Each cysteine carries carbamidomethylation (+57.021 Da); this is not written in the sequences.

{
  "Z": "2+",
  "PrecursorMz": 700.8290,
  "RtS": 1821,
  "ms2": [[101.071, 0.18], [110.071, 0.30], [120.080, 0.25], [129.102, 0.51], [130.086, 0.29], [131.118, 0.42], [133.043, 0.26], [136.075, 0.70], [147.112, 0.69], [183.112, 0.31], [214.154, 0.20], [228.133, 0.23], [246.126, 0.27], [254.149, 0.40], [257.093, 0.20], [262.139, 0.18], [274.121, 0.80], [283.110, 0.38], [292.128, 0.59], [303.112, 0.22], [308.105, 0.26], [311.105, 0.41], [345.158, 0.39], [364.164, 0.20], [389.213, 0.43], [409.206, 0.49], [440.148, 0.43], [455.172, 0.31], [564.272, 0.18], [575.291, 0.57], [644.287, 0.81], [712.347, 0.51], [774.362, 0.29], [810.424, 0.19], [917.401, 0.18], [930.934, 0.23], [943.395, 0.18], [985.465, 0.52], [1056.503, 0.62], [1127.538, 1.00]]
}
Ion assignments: 147.11 y1 +K; 389.21 y4 +GNA; 575.29 y5 +W; 712.35 y6 +H; 985.47 y8 +CL; 1056.50 y9 +A; 1127.54 y10 +A; 564.27 y10^2; 644.29 y11^2 +C; 274.12 b2 +IC; 345.16 b3 +A; 129.10 y1-H2O; 130.09 y1-NH3; 246.13 a2; 303.11 internal-CAA; 110.07 imm H; 133.04 imm C(cam)
Match: ICAACLHWGNAK
Match confidence: confident, 99%
Modifications: only the fixed ones
Chemical formula: C60H93N19O16S2
Precursor error: -3.9 ppm
Matched intensity: 54%
Cleavages seen: 8 of 11
Protein: Myosin heavy chain, striated muscle-like isoform X1 (LOC116299520, A0A6P8IE54)
Residues: 349-360
Stretches of unproven order: C5-L6, G9-A11

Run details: The biological material was derived from Actinia fragacea. Proteins were proteolysed with trypsin. The instrument used was Q Exactive HF.